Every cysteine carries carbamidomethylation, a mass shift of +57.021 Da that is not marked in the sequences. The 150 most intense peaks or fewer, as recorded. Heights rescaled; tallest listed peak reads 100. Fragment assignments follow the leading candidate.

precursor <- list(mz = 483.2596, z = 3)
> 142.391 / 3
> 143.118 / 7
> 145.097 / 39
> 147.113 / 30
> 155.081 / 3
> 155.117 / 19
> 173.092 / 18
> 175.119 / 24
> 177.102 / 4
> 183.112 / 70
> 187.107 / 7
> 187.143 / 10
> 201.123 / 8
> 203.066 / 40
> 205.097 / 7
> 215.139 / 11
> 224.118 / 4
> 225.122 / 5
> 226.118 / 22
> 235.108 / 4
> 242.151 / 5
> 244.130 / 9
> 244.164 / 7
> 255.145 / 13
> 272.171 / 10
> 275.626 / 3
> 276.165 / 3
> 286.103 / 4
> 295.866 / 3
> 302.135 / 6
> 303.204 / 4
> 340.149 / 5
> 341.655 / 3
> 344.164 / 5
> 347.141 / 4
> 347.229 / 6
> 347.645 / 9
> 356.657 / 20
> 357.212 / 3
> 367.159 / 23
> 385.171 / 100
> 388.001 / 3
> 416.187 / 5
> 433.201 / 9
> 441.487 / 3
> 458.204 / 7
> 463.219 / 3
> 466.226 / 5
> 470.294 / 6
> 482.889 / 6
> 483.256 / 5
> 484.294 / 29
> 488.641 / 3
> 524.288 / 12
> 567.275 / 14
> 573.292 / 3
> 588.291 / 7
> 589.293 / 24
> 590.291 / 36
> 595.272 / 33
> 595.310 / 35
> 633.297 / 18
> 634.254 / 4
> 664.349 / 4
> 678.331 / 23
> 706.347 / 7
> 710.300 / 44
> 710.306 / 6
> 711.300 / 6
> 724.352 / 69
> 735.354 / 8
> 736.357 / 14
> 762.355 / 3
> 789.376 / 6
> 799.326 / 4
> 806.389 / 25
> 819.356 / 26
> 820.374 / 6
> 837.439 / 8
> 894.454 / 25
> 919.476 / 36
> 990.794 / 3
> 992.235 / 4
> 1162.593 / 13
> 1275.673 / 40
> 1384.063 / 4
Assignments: 147.11 = y1, 347.23 = y3, 678.33 = y6, 806.39 = y7, 919.48 = y8, 524.29 = y9^2, 1162.59 = y10, 1275.67 = y11, 173.09 = b2, 573.29 = y5-H2O, 155.08 = b2-H2O, 145.10 = a2, 483.26 = p^3, 357.21 = internal LDK, 470.29 = internal LDKL
Peptide call: ATLDKLQSDESIK
Assignment confidence: 0.99
Chemical formula: C61H106N16O24; Calculated mass: 1446.7566 Da; Matched intensity: 21%; Bond coverage: 8 of 12; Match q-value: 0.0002; Protein match: Trifunctional enzyme subunit alpha, mitochondrial (ech-1.2, Q9GYT0); Protein positions: 92-104; Residues whose order the peaks leave open: A1-T2, S8-E10, S11-I12

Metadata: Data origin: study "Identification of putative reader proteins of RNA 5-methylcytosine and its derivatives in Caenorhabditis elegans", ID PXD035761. The sample is from Caenorhabditis elegans. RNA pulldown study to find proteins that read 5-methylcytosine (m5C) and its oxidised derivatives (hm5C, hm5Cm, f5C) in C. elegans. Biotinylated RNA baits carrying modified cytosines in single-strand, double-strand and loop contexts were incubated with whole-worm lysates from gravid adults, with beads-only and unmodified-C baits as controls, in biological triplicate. Sample conditions: material: whole worm lysate, RNA bait pulldown; time: gravid adult; medium: NGM plates with E. coli HB101. Proteins were cut into peptides with trypsin. The mass spectrometer used for acquisition was Q Exactive. The peak lists were processed by MaxQuant, which moves fragments of known charge to their 1+ m/z.